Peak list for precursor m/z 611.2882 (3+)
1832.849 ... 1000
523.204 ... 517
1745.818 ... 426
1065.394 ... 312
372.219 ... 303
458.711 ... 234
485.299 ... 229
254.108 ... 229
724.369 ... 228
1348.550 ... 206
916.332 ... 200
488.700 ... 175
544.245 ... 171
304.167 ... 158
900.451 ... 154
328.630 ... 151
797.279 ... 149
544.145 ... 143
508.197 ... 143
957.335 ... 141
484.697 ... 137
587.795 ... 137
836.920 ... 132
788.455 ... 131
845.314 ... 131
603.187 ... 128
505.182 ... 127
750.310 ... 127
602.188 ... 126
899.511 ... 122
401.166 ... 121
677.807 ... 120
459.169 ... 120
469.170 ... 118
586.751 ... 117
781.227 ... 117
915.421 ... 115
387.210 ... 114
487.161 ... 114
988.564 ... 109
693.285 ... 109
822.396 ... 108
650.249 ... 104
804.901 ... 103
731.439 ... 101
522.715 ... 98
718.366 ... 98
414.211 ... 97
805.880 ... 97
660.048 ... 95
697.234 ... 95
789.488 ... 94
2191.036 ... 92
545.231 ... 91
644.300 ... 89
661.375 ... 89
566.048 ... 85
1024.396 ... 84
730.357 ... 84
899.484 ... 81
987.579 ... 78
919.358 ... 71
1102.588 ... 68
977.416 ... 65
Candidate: SHC[+57.0215]GC[+57.0215]KDAQGVFIPAGK (99%)
Molecular formula: C77H122N24O24S2
Share of listed intensity explained: 17%
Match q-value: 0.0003
Matched peaks: 372.22 -> y4, 485.30 -> y5, 724.37 -> y14^2+, 916.33 -> b8, 788.46 -> y8, 845.31 -> b7, 602.19 -> b5, 899.51 -> y9-NH3, 731.44 -> y7, 987.58 -> y10, 1102.59 -> y11

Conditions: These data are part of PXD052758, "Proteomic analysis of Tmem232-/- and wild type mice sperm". In terms of species, the sample is from Mus musculus. Experimental condition: material: sperm from caudal epididymis; time: 8 weeks old; multiplexed genotypes: Tmem232 knockout and wild type. Digestion was done with trypsin. Acquisition instrument: timsTOF Pro. Fragment peaks have been charge-reduced to 1+ wherever their charge could be determined.